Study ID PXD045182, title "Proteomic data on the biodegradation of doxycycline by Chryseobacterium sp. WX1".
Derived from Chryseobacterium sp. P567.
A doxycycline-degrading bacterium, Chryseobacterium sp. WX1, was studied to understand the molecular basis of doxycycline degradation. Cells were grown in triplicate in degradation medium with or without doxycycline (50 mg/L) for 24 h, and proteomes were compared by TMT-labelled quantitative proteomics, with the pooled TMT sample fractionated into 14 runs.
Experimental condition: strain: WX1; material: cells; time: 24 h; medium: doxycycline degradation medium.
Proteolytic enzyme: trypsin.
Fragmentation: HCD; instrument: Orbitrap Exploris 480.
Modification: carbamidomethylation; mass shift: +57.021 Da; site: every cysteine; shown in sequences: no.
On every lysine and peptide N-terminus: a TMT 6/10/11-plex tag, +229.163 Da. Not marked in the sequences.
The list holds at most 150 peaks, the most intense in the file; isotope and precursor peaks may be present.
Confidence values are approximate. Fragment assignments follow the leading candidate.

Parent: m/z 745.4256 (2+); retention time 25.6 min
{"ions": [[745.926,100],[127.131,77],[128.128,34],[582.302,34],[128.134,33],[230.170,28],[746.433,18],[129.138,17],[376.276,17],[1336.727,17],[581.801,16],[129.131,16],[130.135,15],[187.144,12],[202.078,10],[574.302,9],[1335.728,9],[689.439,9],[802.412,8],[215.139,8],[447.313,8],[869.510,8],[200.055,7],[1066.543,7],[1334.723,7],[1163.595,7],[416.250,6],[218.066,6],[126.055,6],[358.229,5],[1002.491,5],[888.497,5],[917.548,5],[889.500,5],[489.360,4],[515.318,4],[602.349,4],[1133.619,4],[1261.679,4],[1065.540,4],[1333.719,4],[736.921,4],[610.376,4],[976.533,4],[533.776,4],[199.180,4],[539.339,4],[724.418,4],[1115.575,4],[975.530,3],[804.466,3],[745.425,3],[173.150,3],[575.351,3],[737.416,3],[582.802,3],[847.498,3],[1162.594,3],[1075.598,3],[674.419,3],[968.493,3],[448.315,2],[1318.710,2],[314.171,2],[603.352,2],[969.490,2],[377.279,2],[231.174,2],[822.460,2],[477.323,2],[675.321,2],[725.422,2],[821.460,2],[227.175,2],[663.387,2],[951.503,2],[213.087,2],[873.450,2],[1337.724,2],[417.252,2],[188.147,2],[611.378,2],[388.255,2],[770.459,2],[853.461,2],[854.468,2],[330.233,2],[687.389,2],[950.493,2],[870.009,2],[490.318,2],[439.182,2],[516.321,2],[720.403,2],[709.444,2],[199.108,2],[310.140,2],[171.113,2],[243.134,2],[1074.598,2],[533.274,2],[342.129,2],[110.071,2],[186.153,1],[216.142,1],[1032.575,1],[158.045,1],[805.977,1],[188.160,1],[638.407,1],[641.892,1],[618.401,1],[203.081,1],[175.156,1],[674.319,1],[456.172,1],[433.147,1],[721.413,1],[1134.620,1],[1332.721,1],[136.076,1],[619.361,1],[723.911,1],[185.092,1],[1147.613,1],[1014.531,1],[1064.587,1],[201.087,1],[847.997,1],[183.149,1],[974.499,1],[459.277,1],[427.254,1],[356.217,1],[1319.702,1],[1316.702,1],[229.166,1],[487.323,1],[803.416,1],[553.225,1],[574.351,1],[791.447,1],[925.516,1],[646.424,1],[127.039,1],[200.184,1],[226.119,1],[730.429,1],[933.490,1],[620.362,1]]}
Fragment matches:
  376.276 y1
  477.323 y2
  663.387 y4
  791.447 y5
  888.497 y6
  975.530 y7
  1074.598 y8
  416.250 b1
  515.318 b2
  602.349 b3
  388.255 a1
  487.323 a2
  574.351 a3
  745.425 parent²⁺
  230.170 whole tag
  127.131 reporter
  128.128 reporter
  128.134 reporter
  129.131 reporter
  129.138 reporter
  130.135 reporter
  231.174 whole tag M+1
  377.279 y1 M+1
  417.252 b1 M+1
  516.321 b2 M+1
  603.352 b3 M+1
  889.500 y6 M+1
  976.533 y7 M+1
Best candidate: WVSPQGETK 75% / something else 25%
Observed mass: 1488.837 Da